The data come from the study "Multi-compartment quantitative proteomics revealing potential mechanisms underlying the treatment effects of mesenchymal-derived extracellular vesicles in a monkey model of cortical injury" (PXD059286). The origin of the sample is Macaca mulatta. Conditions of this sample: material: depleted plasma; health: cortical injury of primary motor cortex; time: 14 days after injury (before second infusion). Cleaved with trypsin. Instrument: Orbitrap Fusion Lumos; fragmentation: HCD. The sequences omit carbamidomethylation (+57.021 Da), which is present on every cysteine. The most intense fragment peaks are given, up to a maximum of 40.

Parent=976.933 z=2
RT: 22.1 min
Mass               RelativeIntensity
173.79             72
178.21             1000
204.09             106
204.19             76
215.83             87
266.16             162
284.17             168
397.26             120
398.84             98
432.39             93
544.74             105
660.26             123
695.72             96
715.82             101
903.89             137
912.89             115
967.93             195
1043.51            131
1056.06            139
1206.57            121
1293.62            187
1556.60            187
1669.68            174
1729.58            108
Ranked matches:
1. SSSSSSHSYSSQTNEIHK (0.90)
Calculated monoisotopic mass: 1951.8508 Da
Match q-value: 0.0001
Observed mass: 1951.851 Da
Ion assignments:
- 284.17: y2
- 397.26: y3
- 1043.51: y9
- 1206.57: y10
- 1293.62: y11
- 715.82: y12++
- 660.26: b7
- 1556.60: b15
- 1669.68: b16
- 903.89: b17++
- 266.16: y2-H2O
- 967.93: precursor-H2O++